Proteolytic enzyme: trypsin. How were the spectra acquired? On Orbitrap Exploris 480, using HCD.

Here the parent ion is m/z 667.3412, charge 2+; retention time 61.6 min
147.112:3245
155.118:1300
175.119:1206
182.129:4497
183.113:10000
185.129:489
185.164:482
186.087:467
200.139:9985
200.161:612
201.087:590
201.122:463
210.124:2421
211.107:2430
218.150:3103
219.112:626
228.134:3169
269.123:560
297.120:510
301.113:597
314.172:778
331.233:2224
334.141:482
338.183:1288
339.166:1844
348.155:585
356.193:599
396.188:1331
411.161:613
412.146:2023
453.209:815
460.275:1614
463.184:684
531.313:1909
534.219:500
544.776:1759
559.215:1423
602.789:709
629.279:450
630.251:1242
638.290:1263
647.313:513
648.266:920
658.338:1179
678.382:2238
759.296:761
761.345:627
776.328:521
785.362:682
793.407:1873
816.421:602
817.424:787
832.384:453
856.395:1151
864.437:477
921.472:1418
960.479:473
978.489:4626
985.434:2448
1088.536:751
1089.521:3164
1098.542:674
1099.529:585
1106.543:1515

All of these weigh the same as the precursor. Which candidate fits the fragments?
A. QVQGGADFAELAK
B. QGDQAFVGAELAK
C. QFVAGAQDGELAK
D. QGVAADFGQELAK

Choose A, QVQGGADFAELAK. Ion matches (b and y): 13 for A, 7 for B, 4 for C and 7 for D.

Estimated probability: 99%
Fragment annotation: 147.112 y1+ | 218.150 y2+ | 331.233 y3+ | 460.275 y4+ | 531.313 y5+ | 678.382 y6+ | 793.407 y7+ | 864.437 y8+ | 921.472 y9+ | 978.489 y10+ | 1106.543 y11+ | 228.134 b2+ | 356.193 b3+ | 201.122 y2-NH3+ | 960.479 y10-H2O+ | 1088.536 y11-H2O+ | 1089.521 y11-NH3+ | 544.776 y11-H2O++ | 210.124 b2-H2O+ | 211.107 b2-NH3+ | 338.183 b3-H2O+ | 339.166 b3-NH3+ | 396.188 b4-NH3+ | 453.209 b5-NH3+ | 638.290 b7-H2O+ | 785.362 b8-H2O+ | 856.395 b9-H2O+ | 985.434 b10-H2O+ | 200.139 a2+ | 658.338 p-H2O++ | 185.129 int LA | 186.087 int QG | 201.087 int AE | 219.112 int FA | 301.113 int GGAD | 314.172 int AEL | 334.141 int ADF | 348.155 int FAE | 463.184 int DFAE